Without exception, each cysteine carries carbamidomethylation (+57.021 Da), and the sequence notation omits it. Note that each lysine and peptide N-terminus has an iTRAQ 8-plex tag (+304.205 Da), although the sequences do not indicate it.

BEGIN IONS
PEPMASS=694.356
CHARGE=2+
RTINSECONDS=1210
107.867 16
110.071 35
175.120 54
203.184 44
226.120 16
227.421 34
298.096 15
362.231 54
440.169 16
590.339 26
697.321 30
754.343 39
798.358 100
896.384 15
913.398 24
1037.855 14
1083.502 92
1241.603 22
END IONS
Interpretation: GIDTPQCHR
P(correct): 0.99
PTMs: only the fixed ones
Calculated monoisotopic mass: 1386.6981 Da
Cleavages seen: 5 of 8
Order taken from the database: P5-H8
Fragment assignments:
y1 +R 175.120
y5 697.321
y6 +T 798.358
y7 +D 913.398
b1 +G 362.231
b3 +ID 590.339
y7-NH3 896.384
int. CH 298.096
imm. H 110.071

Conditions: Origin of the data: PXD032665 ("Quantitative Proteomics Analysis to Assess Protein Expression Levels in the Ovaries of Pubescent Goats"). Derived from Capra hircus. Experimental condition: strain: Anhui white goat; material: ovary; itraq mix: prepubertal and pubertal ovaries. Proteins were digested with trypsin. Acquisition instrument: Q Exactive HF.